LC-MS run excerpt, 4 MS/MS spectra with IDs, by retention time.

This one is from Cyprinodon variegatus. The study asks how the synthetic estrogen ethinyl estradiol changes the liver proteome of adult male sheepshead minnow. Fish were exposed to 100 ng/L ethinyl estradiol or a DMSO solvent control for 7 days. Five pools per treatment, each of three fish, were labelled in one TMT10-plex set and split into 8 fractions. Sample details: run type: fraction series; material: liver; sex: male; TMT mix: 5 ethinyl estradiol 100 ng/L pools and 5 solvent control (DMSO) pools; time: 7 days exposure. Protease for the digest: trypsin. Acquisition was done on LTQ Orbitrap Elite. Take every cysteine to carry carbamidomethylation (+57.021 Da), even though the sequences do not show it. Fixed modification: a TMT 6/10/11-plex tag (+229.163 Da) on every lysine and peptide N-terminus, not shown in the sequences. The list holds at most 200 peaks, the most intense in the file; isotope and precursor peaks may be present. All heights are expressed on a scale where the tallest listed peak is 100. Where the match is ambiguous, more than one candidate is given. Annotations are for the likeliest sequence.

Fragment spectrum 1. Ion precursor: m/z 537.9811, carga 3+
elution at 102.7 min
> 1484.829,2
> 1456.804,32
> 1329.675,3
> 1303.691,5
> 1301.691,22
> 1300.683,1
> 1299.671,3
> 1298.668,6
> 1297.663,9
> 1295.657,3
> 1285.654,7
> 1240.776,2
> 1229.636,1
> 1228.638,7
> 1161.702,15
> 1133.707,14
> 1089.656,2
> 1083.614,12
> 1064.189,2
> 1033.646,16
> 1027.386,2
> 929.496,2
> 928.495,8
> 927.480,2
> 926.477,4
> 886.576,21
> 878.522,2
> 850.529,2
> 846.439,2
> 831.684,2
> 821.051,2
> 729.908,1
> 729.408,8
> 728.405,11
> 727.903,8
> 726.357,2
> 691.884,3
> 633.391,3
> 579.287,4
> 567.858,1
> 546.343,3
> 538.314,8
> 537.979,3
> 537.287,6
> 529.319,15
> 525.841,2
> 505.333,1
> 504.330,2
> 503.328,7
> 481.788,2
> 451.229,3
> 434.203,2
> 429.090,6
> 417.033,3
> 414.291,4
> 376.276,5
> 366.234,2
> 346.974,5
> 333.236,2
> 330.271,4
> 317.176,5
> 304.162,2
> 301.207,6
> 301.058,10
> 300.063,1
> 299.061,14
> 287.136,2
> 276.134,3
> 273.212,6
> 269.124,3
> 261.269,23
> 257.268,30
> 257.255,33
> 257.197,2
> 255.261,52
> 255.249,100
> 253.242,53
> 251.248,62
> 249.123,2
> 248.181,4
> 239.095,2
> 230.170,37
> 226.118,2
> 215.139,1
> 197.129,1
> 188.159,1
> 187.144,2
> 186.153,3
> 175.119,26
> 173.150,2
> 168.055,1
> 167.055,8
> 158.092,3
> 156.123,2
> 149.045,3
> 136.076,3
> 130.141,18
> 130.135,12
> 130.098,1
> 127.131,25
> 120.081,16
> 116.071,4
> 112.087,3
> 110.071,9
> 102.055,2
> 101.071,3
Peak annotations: 175.119 -> y(1) +R | 304.162 -> y(2) +E | 451.229 -> y(3) +F | 226.118 -> y(3)++ | 579.287 -> y(4) +Q | 726.357 -> y(5) +F | 1083.614 -> y(6) +K | 301.207 -> b(1) +A | 414.291 -> b(2) +L | 529.319 -> b(3) +D | 886.576 -> b(4) +K | 1033.646 -> b(5) +F | 1161.702 -> b(6) +Q | 158.092 -> y(1)-NH3 | 287.136 -> y(2)-NH3 | 434.203 -> y(3)-NH3 | 273.212 -> a(1) | 1133.707 -> a(6) | 537.979 -> precursor+++ | 101.071 -> immonium Q | 102.055 -> immonium E | 112.087 -> immonium R-NH3 | 120.081 -> immonium F | 230.170 -> whole tag | 127.131 -> tag reporter | 130.135 -> tag reporter | 130.141 -> tag reporter
Candidate peptides:
* ALDKFQFER, 0.99

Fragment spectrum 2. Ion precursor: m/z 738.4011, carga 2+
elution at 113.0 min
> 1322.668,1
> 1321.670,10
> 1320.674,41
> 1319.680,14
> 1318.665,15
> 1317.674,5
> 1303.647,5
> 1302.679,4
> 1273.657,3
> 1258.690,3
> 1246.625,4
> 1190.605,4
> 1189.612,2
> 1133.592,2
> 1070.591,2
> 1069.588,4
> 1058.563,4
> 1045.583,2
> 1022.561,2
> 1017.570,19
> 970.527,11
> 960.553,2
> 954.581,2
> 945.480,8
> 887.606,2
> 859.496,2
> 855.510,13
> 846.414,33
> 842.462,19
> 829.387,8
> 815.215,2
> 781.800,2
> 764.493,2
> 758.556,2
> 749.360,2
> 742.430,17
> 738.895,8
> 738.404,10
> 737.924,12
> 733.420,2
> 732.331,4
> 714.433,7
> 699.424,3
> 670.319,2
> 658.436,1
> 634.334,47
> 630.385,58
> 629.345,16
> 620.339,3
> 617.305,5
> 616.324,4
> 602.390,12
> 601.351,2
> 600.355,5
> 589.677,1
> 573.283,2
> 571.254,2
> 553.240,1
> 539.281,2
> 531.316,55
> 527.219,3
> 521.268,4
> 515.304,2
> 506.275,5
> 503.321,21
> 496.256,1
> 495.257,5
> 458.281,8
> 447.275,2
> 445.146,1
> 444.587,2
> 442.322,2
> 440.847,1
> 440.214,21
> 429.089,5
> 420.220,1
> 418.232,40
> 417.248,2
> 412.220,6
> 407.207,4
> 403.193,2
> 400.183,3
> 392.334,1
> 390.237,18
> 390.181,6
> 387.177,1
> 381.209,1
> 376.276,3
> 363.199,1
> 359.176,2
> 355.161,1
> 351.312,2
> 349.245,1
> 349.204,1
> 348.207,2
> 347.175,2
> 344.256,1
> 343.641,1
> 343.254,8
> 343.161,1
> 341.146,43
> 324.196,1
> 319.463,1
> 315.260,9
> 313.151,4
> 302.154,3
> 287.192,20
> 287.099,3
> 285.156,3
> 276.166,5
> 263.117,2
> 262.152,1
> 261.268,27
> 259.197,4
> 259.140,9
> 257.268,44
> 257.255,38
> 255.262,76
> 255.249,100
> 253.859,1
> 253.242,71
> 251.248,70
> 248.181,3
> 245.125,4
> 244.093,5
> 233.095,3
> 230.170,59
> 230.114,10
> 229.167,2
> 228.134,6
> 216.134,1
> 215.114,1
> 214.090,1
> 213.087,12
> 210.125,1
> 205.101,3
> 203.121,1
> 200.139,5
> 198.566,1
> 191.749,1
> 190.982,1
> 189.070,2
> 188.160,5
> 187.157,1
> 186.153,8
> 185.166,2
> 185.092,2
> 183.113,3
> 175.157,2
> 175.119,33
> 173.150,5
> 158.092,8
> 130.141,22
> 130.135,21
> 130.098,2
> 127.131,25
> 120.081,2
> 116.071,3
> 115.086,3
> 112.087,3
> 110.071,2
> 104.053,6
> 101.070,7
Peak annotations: 175.119 -> y(1) +R | 276.166 -> y(2) +T | 407.207 -> y(3) +M | 506.275 -> y(4) +V | 634.334 -> y(5) +Q | 749.360 -> y(6) +D | 846.414 -> y(7) +P | 945.480 -> y(8) +V | 1058.563 -> y(9) +L | 1189.612 -> y(10) +M | 287.192 -> b(1) +G | 418.232 -> b(2) +M | 531.316 -> b(3) +L | 630.385 -> b(4) +V | 842.462 -> b(6) +PD | 970.527 -> b(7) +Q | 1069.588 -> b(8) +V | 158.092 -> y(1)-NH3 | 259.140 -> y(2)-NH3 | 390.181 -> y(3)-NH3 | 616.324 -> y(5)-H2O | 617.305 -> y(5)-NH3 | 732.331 -> y(6)-NH3 | 829.387 -> y(7)-NH3 | 521.268 -> y(9)-NH3++ | 259.197 -> a(1) | 390.237 -> a(2) | 503.321 -> a(3) | 602.390 -> a(4) | 738.404 -> precursor++ | 341.146 -> int PDQ | 343.161 -> int DQV | 359.176 -> int QVM | 440.214 -> int VPDQ | 571.254 -> int PDQVM | 101.070 -> immonium Q | 104.053 -> immonium M | 112.087 -> immonium R-NH3 | 230.170 -> whole tag | 127.131 -> tag reporter | 130.135 -> tag reporter | 130.141 -> tag reporter | 1070.591 -> b(8) 13C
Candidate peptides:
* GMLVPDQVMTR, 0.99

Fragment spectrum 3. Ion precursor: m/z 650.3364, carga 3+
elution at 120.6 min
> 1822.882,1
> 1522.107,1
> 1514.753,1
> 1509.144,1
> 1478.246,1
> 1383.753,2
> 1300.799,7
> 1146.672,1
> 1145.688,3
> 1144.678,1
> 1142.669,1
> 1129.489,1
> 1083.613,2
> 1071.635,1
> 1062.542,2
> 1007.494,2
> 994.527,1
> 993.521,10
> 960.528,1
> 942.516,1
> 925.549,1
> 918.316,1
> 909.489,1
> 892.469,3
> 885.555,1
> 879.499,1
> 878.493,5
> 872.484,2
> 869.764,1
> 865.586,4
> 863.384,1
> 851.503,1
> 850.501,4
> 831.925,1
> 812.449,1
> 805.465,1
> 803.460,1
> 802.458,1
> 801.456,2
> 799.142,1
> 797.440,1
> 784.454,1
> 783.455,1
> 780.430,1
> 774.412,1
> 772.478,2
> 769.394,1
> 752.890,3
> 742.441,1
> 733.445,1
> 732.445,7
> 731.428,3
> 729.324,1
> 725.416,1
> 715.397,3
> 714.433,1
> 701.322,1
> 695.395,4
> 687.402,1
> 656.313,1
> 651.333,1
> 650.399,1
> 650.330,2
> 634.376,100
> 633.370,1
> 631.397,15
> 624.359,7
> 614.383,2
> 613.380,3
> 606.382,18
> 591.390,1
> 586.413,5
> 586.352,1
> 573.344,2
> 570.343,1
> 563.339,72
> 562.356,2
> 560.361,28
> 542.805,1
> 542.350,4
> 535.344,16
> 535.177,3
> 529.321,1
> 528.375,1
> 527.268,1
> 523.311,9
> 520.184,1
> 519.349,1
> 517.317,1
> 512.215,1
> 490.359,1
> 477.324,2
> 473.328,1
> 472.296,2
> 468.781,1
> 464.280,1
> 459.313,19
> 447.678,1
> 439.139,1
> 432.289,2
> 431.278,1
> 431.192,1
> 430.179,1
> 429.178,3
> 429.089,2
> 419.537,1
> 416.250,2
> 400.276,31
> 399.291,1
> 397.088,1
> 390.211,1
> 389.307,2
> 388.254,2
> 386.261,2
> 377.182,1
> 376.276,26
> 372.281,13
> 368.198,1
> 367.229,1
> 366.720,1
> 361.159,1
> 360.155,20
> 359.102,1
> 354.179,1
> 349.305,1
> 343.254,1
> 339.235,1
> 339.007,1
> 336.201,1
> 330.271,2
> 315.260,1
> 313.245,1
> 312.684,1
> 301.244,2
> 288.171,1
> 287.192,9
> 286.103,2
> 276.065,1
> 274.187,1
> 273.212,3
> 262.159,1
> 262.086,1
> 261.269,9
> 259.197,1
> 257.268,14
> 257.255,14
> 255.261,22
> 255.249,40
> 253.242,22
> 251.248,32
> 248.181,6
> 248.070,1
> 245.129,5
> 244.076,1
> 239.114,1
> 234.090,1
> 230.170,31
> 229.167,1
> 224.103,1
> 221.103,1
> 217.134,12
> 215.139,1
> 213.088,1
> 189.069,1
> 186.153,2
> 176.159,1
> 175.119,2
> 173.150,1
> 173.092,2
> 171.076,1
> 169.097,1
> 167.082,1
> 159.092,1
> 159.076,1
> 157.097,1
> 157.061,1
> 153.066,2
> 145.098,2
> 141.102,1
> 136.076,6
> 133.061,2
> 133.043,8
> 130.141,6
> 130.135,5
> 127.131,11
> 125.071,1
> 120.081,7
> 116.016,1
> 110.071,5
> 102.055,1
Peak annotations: 376.276 -> y(1) +K | 523.311 -> y(2) +M(+15.99) | 262.159 -> y(2)++ | 624.359 -> y(3) +T | 312.684 -> y(3)++ | 695.395 -> y(4) +A | 287.192 -> b(1) +G | 400.276 -> b(2) +L | 563.339 -> b(3) +Y | 634.376 -> b(4) +A | 731.428 -> b(5) +P | 878.493 -> b(6) +F | 993.521 -> b(7) +D | 459.313 -> y(2)-CH4SO | 560.361 -> y(3)-CH4SO | 631.397 -> y(4)-CH4SO | 732.445 -> y(5)-CH4SO | 390.211 -> y(5)-NH3++ | 259.197 -> a(1) | 372.281 -> a(2) | 535.344 -> a(3) | 606.382 -> a(4) | 850.501 -> a(6) | 141.102 -> int AP-CO | 145.098 -> int TA-CO | 169.097 -> int AP | 173.092 -> int TA | 217.134 -> int PF-CO | 234.090 -> int CT-CO | 244.076 -> int CT-H2O | 245.129 -> int PF | 248.070 -> int DC-CO | 262.086 -> int CT | 276.065 -> int DC | 360.155 -> int PFD | 431.192 -> int APFD | 520.184 -> int PFDC | 120.081 -> immonium F | 133.043 -> immonium C(cam) | 136.076 -> immonium Y | 230.170 -> whole tag | 127.131 -> tag reporter | 130.135 -> tag reporter | 130.141 -> tag reporter | 361.159 -> int PFD 13C | 733.445 -> y(5)-CH4SO 13C | 851.503 -> a(6) 13C | 879.499 -> b(6) 13C | 994.527 -> b(7) 13C
Candidate peptides:
* GLYAPFDCTATM(+15.99)K, 0.99

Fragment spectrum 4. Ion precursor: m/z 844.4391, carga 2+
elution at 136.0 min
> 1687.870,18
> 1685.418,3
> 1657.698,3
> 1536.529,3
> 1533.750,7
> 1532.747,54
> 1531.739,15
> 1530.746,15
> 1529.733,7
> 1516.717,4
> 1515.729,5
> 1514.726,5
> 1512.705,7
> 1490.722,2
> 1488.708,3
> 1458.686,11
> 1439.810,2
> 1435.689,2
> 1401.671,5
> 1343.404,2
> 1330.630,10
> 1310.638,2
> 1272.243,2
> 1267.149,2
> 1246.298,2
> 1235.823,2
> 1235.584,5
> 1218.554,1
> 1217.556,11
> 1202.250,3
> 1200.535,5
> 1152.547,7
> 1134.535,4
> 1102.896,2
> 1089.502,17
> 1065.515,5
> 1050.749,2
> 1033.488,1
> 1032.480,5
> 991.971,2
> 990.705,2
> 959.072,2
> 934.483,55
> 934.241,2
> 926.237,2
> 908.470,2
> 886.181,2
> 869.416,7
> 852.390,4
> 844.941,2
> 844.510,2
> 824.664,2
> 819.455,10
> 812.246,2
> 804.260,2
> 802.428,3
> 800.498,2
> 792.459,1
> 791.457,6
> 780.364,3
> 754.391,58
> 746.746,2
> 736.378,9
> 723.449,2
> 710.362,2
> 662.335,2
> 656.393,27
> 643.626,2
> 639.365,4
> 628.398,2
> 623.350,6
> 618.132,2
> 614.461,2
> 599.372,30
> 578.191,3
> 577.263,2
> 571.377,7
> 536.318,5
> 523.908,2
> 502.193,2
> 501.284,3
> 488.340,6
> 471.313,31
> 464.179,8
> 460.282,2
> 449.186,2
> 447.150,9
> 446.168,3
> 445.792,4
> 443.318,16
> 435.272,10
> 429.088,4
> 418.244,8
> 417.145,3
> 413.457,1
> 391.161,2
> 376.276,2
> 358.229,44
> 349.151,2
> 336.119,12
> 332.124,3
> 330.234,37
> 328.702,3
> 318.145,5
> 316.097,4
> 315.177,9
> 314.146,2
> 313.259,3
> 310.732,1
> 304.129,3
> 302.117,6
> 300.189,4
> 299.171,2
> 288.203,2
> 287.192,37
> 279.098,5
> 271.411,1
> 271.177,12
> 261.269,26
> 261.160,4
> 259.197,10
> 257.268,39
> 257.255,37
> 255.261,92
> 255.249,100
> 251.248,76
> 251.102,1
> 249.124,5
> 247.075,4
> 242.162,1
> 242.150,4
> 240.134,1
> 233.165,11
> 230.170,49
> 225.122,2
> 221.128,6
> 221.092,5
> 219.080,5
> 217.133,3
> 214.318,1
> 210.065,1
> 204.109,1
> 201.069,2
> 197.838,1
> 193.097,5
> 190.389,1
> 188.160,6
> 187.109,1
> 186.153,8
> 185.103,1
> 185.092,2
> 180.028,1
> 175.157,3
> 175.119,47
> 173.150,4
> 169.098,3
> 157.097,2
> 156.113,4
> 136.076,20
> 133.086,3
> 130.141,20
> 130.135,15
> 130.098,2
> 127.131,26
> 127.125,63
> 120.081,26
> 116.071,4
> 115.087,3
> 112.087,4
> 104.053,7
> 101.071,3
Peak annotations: 175.119 -> y(1) +R | 288.203 -> y(2) +I | 435.272 -> y(3) +F | 536.318 -> y(4) +T | 623.350 -> y(5) +S | 754.391 -> y(6) +M | 869.416 -> y(7) +D | 1032.480 -> y(8) +Y | 1089.502 -> y(9) +G | 1217.556 -> y(10) +Q | 1401.671 -> y(12) +AL | 287.192 -> b(1) +G | 358.229 -> b(2) +A | 471.313 -> b(3) +L | 599.372 -> b(4) +Q | 656.393 -> b(5) +G | 819.455 -> b(6) +Y | 934.483 -> b(7) +D | 1065.515 -> b(8) +M | 1152.547 -> b(9) +S | 271.177 -> y(2)-NH3 | 418.244 -> y(3)-NH3 | 736.378 -> y(6)-H2O | 852.390 -> y(7)-NH3 | 1200.535 -> y(10)-NH3 | 639.365 -> b(5)-NH3 | 802.428 -> b(6)-NH3 | 1134.535 -> b(9)-H2O | 1235.584 -> b(10)-H2O | 259.197 -> a(1) | 330.234 -> a(2) | 443.318 -> a(3) | 571.377 -> a(4) | 628.398 -> a(5) | 791.457 -> a(6) | 1687.870 -> precursor | 193.097 -> int GY-CO | 201.069 -> int MS-H2O | 219.080 -> int MS | 221.092 -> int GY | 221.128 -> int TF-CO | 233.165 -> int FI-CO | 242.150 -> int LQ | 247.075 -> int DM | 249.124 -> int TF | 251.102 -> int YD-CO | 261.160 -> int FI | 279.098 -> int YD | 299.171 -> int LQG | 336.119 -> int GYD | 349.151 -> int QGY | 464.179 -> int QGYD | 101.071 -> immonium Q | 104.053 -> immonium M | 112.087 -> immonium R-NH3 | 120.081 -> immonium F | 136.076 -> immonium Y | 230.170 -> whole tag | 127.125 -> tag reporter | 127.131 -> tag reporter | 130.135 -> tag reporter | 130.141 -> tag reporter | 792.459 -> a(6) 13C | 1033.488 -> y(8) 13C | 1218.554 -> y(10) 13C
Candidate peptides:
* GALQGYDMSTFIR, 0.99